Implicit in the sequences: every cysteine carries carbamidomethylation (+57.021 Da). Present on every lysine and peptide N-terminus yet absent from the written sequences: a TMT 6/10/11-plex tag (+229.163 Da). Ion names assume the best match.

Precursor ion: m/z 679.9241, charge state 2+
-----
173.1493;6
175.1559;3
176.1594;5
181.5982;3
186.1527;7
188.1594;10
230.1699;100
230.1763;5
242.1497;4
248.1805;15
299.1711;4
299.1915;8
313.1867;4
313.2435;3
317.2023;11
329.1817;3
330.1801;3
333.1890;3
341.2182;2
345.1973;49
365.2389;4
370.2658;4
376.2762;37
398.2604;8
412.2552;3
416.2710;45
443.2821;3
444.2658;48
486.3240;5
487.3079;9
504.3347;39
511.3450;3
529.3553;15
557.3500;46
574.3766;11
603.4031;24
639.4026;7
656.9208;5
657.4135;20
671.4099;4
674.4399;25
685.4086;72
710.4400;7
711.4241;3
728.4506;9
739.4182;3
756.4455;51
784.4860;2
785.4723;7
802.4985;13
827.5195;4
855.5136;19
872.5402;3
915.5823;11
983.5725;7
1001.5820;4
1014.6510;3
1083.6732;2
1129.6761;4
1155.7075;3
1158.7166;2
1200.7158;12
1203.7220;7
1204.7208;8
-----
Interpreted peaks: 376.2762 [y1 +K] | 504.3347 [y2 +Q] | 802.4985 [y5 +INA] | 915.5823 [y6 +I] | 1014.6510 [y7 +V] | 345.1973 [b1 +D] | 444.2658 [b2 +V] | 557.3500 [b3 +I] | 855.5136 [b6 +INA] | 983.5725 [b7 +Q] | 486.3240 [y2-H2O] | 487.3079 [y2-NH3] | 785.4723 [y5-NH3] | 317.2023 [a1] | 416.2710 [a2] | 529.3553 [a3] | 827.5195 [a6] | 671.4099 [precursor-NH3²⁺] | 299.1711 [internal INA] | 341.2182 [internal IIN] | 412.2552 [internal IINA] | 230.1699 [intact tag]
Best candidate: DVIINAQK, 75%; alternatively anything else, 25%
Precursor neutral mass: 1357.834 Da

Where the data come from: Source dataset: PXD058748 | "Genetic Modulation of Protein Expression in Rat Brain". Sample source (organism): Rattus norvegicus. Sample conditions: material: whole brain. The digesting enzyme was trypsin. Mass spectrometer Orbitrap Fusion, fragmentation HCD.